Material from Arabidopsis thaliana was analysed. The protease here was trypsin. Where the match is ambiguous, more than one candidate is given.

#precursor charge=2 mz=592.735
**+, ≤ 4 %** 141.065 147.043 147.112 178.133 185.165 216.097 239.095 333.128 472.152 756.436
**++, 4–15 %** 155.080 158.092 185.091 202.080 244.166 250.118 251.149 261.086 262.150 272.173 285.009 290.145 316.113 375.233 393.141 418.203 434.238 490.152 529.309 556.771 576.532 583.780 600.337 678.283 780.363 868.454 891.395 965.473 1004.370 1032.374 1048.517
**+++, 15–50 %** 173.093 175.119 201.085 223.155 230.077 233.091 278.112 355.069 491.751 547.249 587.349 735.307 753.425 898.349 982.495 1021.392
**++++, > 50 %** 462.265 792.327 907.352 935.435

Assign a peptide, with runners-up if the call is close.
1) YNDGGMEQDR (prob. 99%)

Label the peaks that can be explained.
158.092 (y1-NH3); 175.119 (y1); 202.080 (internal-ND-CO); 230.077 (internal-ND); 250.118 (a2); 261.086 (b2-NH3); 278.112 (b2); 290.145 (y2); 393.141 (b3); 418.203 (y3); 490.152 (b5-NH3); 547.249 (y4); 678.283 (y5); 735.307 (y6); 792.327 (y7); 907.352 (y8); 1004.370 (y9-NH3); 1021.392 (y9)

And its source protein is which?
(thale cress) hypothetical protein (AT9943_LOCUS1748, A0A7G2DUN1), residues 166 to 175; the same sequence is also encoded elsewhere (other genes: 6).

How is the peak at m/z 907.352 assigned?
The annotation at m/z 907.352 is y8, which stands for the last 8 residues (DGGMEQDR), charge 1+.

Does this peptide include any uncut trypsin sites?
No missed sites.